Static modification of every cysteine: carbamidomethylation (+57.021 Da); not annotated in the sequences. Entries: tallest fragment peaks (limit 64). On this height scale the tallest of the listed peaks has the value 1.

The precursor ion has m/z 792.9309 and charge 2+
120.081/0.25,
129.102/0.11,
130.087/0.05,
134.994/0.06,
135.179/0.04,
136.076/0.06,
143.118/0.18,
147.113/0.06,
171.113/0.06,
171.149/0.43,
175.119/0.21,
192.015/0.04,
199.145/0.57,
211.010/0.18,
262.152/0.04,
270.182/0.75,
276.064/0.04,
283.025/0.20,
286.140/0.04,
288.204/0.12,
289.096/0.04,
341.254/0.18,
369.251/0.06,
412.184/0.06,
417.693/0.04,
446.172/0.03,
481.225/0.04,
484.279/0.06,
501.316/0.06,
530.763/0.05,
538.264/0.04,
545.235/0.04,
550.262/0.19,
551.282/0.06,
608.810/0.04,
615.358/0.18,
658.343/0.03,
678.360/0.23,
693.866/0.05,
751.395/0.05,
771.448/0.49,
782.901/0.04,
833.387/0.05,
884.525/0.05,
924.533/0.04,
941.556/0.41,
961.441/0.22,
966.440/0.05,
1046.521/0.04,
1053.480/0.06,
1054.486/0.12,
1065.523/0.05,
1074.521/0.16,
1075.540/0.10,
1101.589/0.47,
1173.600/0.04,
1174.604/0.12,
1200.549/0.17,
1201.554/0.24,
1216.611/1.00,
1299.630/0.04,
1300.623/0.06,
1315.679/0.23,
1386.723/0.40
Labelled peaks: y10 at 1216.611, b3 at 270.182, b2 at 199.145, y6 at 771.448, y9 at 1101.589, a2 at 171.149, y8 at 941.556, y12 at 1386.723, y11 at 1315.679, y1 at 175.119, y5 at 615.358, int. VA-CO at 143.118, a4 at 341.254, y2 at 288.204, b5 at 484.279, y4 at 501.316, int. VA at 171.113, b4 at 369.251, y7 at 884.525, y12++ at 693.866, y10++ at 608.810, int. DC at 276.064, int. AVD at 286.140, y8-NH3 at 924.533, int. AVDC at 446.172, y11++ at 658.343
Peptide candidates:
1. VVAVDCGIK(fo)NNVIR | 0.90
Elemental formula: C67H117N21O21S
Intensity explained: 64%
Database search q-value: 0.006
Protein match: Carbamoyl-phosphate synthase [ammonia], mitochondrial (Cps1, Q8C196)
Residues: 220-233
Organism: Mus musculus
Order not fixed by the main ion series: N11-V12

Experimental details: The sample was prepared from Mus musculus. Protease used: trypsin. The fragmentation method was HCD, and the measurements were made on Q Exactive.